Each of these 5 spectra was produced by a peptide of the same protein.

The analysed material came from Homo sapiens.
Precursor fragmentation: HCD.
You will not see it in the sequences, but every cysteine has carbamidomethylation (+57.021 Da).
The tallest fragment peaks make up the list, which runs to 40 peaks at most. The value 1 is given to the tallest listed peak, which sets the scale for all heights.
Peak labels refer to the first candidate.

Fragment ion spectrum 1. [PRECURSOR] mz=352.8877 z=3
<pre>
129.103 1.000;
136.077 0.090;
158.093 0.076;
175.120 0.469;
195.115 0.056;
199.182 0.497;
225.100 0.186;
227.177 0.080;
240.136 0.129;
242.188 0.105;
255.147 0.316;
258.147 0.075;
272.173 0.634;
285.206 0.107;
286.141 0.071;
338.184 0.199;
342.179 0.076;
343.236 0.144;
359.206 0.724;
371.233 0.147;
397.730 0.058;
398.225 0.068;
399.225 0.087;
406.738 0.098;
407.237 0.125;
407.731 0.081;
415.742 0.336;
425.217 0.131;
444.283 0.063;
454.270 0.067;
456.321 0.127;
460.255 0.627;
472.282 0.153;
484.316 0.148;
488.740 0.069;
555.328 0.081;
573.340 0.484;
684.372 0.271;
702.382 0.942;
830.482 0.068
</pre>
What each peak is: 702.382 y6, 359.206 y3, 272.173 y2, 460.255 y4, 199.182 a2, 573.340 y5, 175.120 y1, 415.742 y7++, 255.147 y2-NH3, 684.372 y6-H2O, 472.282 y8++, 484.316 b4, 371.233 IKE internal, 240.136 KE-H2O internal, 456.321 a4, 242.188 IK internal, 406.738 y7-H2O++, 399.225 LTSP internal, 555.328 y5-H2O, 227.177 b2, 342.179 y3-NH3, 158.093 y1-NH3, 258.147 KE internal, 286.141 TSP internal, 830.482 y7
Rank 1: IIKELTSPR, confident

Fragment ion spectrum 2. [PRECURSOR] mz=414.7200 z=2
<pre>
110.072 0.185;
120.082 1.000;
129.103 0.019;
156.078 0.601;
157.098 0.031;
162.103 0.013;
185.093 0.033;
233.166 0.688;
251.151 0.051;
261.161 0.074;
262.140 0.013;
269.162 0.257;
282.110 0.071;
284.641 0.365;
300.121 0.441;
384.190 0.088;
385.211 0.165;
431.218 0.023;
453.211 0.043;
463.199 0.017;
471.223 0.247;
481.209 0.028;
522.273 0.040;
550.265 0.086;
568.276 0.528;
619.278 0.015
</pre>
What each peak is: 120.082 immonium F, 233.166 a2, 156.078 y1, 568.276 y5, 300.121 PSD internal, 284.641 y5++, 269.162 y2, 471.223 y4, 110.072 immonium H, 384.190 y3, 550.265 y5-H2O, 261.161 b2, 282.110 PSD-H2O internal, 251.151 y2-H2O, 453.211 y4-H2O, 185.093 PS internal, 157.098 PS-CO internal
Rank 1: FLPSDLH, confident

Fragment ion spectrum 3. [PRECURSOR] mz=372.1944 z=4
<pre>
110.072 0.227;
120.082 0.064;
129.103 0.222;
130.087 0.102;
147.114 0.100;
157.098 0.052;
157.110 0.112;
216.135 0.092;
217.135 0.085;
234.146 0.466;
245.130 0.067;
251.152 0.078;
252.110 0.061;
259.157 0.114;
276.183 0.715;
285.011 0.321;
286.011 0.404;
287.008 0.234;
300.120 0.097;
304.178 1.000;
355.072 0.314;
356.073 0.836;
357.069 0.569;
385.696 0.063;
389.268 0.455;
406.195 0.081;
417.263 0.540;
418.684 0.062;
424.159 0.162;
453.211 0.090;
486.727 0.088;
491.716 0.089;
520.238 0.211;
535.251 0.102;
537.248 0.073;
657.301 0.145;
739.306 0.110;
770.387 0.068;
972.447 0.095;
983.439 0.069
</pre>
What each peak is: 304.178 b2, 276.183 a2, 417.263 b3, 234.146 y2, 389.268 a3, 110.072 immonium H, 129.103 y1-H2O, 520.238 y5, 424.159 HNGD internal, 657.301 y6, 130.087 y1-NH3, 535.251 y10++, 147.114 y1, 300.120 PSD internal, 972.447 y9, 216.135 y2-H2O, 453.211 SDLH internal, 486.727 y9++, 406.195 y4, 251.152 LH internal, 770.387 y7, 120.082 immonium F, 385.696 y7++, 252.110 y5-NH3++
Rank 1: RFLPSDLHNGDSK, confident

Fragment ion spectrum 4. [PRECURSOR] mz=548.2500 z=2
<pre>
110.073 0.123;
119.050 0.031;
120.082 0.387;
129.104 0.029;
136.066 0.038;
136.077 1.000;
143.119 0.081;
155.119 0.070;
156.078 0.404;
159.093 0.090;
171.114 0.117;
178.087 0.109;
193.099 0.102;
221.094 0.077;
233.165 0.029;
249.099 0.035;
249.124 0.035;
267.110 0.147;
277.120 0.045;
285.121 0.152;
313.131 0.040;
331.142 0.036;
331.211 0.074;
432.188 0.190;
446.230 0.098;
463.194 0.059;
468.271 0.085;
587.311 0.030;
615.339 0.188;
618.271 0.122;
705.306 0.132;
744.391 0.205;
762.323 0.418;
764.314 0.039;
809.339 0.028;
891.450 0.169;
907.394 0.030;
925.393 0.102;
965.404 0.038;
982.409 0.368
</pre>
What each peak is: 136.077 immonium Y, 762.323 y6, 156.078 y1, 120.082 immonium F, 982.409 y8, 432.188 y3, 285.121 y2, 267.110 y2-H2O, 705.306 y5, 110.073 immonium H, 618.271 y4, 171.114 b2, 925.393 y7, 193.099 GY-CO internal, 159.093 immonium W, 143.119 a2, 221.094 GY internal, 463.194 y7++, 277.120 FE internal, 313.131 GSW-H2O internal, 331.142 GSW internal, 249.124 FE-CO internal
Rank 1: LGYGSWFEH, confident

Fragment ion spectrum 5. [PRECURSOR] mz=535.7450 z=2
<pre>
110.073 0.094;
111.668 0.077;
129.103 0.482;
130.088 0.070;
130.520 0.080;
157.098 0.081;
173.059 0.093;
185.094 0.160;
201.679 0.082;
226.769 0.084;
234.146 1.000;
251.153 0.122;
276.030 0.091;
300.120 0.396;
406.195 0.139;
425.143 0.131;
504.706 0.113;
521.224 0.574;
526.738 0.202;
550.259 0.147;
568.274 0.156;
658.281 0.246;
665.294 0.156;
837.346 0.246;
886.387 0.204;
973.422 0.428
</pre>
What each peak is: 234.146 y2, 521.224 y5, 129.103 y1-H2O, 973.422 y9, 300.120 b3, 658.281 y6, 837.346 b8, 886.387 y8, 526.738 precursor-H2O++, 185.094 b2, 665.294 b6, 550.259 b5, 406.195 y4, 425.143 HN(+0.98)GD internal, 251.153 LH internal, 110.073 immonium H, 157.098 a2, 130.088 y1-NH3
Rank 1: PSDLHN(+0.98)GDSK, confident

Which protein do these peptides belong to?
Sulfotransferase 4A1 (SULT4A1, Q9BR01).

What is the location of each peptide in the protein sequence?
IIKELTSPR (98-106), RFLPSDLHNGDSK (115-127), FLPSDLH (116-122), PSDLHNGDSK (118-127), LGYGSWFEH (170-178).

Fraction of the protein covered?
They account for 31 of the protein's 284 residues (11%).